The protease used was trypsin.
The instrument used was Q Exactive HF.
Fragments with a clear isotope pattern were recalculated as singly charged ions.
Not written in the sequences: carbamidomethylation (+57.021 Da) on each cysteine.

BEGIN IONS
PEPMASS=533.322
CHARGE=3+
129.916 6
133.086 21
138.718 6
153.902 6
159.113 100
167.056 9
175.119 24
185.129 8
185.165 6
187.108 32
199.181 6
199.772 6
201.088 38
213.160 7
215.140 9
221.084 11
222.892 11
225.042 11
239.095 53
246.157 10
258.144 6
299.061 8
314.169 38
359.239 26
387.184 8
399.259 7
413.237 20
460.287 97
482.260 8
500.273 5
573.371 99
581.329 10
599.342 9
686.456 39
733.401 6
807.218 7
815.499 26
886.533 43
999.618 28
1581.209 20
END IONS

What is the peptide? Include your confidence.
SVAELVIAEIITLAR
Est. probability: 0.99

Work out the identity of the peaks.
159.11: a2
175.12: y1
185.13: IA internal
185.17: LV-CO internal
187.11: b2
201.09: AE internal
213.16: LV internal
215.14: IT internal
246.16: y2
258.14: b3
314.17: AEL internal
359.24: y3
387.18: b4
399.26: ITLA internal
413.24: VAEL internal
460.29: y4
482.26: b5-H2O
500.27: b5
573.37: y5
581.33: b6-H2O
599.34: b6
686.46: y6
815.50: y7
886.53: y8
999.62: y9

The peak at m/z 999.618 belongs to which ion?
m/z 999.618: y9, the last 9 residues (IAEIITLAR), charge 1+.

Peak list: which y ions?
y1, y2, y3, y4, y5, y6, y7, y8 and y9.